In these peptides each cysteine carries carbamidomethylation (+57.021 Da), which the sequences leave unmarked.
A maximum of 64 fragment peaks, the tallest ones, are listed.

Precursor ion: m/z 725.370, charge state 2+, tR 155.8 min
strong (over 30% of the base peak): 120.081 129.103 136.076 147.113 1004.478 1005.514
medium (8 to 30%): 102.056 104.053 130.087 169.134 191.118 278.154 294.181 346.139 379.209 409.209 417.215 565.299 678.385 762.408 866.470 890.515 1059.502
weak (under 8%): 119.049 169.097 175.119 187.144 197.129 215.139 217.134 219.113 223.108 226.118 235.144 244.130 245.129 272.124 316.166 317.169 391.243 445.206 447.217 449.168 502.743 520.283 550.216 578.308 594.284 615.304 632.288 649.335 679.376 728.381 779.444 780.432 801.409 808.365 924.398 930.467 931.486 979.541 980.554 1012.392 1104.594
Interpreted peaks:
147.113  y1+
278.154  y2+
391.243  y3+
520.283  y4+
649.335  y5+
762.408  y6+
890.515  y7+
1005.514  y8+
1104.594  y9+
346.139  b3+
445.206  b4+
801.409  b7+
930.467  b8+
1059.502  b9+
129.103  y1-H2O+
130.087  y1-NH3+
632.288  y5-NH3+
417.215  a4+
102.056  E immonium
104.053  M immonium
136.076  Y immonium
Best candidate: [Gln->pyro-Glu]-QAYVDKLEELMK [99%]
Elemental formula: C65H104N14O21S | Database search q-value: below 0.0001 | From protein: Heat shock protein 105 kDa (HSPH1, Q92598) | Organism: Homo sapiens | Measured neutral mass: 1448.725 Da | Order not shown by the fragments: Q1-Y3
Likely also present: FADDTYTESYISTIGVDFK/3 at m/z 724.67, with b2+ 219.113, y2+ 294.181, y3+ 409.209, b4+ 449.168, b5+ 550.216, y5+ 565.299, y6+ 678.385, y8+ 866.470, y9+ 979.541

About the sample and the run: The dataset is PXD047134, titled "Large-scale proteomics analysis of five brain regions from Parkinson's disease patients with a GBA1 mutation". Organism of origin: Homo sapiens. Digestion enzyme: trypsin. MS instrument: Q Exactive HF | fragmentation: HCD.